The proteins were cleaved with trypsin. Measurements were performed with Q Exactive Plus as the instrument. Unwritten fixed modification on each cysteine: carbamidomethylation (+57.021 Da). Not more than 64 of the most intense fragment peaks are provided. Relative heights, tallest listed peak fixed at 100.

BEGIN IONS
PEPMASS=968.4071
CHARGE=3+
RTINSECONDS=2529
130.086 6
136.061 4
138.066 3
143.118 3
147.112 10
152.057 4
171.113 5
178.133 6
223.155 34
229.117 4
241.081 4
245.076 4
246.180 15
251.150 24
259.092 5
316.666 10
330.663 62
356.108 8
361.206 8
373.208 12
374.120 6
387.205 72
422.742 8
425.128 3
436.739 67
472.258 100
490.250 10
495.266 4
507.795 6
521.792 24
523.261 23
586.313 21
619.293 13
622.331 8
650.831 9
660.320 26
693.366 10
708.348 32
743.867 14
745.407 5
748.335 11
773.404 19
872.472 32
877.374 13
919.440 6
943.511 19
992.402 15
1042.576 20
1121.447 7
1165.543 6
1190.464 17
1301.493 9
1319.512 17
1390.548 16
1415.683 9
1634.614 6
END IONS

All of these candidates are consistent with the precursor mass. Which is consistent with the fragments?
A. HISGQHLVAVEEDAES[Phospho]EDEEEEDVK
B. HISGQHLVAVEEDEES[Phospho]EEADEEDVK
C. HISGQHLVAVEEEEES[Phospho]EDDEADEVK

A, peptide HISGQHLVAVEEDAES[Phospho]EDEEEEDVK.

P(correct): 0.99
Explained peaks: [(130.086, "y1-NH3"), (143.118, "internal-VA-CO"), (147.112, "y1"), (171.113, "internal-VA"), (223.155, "a2"), (229.117, "internal-VE"), (241.081, "internal-EE-H2O"), (245.076, "internal-ED"), (246.180, "y2"), (251.150, "b2"), (259.092, "internal-EE"), (330.663, "b6 2+"), (356.108, "internal-EED-H2O"), (361.206, "y3"), (374.120, "internal-EED"), (387.205, "b7 2+"), (436.739, "b8 2+"), (472.258, "b9 2+"), (490.250, "y4"), (495.266, "a5"), (521.792, "b10 2+"), (523.261, "b5"), (586.313, "b11 2+"), (619.293, "y5"), (650.831, "b12 2+"), (660.320, "b6"), (708.348, "b13 2+"), (743.867, "b14 2+"), (745.407, "a7"), (748.335, "y6"), (773.404, "b7"), (872.472, "b8"), (877.374, "y7"), (943.511, "b9"), (992.402, "y8"), (1042.576, "b10"), (1121.447, "y9"), (1190.464, "y10-H3PO4"), (1319.512, "y11-H3PO4"), (1390.548, "y12-H3PO4"), (1415.683, "b13"), (1634.614, "y14-H3PO4")]